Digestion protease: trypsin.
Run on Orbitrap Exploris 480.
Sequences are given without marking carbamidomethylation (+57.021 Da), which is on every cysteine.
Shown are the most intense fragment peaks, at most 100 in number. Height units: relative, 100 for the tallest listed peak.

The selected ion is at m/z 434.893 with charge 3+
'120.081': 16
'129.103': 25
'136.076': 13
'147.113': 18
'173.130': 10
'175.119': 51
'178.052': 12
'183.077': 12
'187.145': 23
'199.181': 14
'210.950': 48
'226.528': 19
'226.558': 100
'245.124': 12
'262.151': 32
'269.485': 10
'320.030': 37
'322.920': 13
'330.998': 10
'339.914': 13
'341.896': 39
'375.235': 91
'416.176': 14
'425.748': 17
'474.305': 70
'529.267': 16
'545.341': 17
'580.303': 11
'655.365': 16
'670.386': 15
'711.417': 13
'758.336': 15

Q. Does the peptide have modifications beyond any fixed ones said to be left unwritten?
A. No, none.

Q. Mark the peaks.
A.
* 175.119 = y1 +R
* 262.151 = y2 +S
* 375.235 = y3 +I
* 474.305 = y4 +V
* 545.341 = y5 +A
* 416.176 = b4
* 529.267 = b5 +I
* 758.336 = b7 +ND
* 245.124 = y2-NH3

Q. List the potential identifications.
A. DDKGINDAVISR
Certainty: confident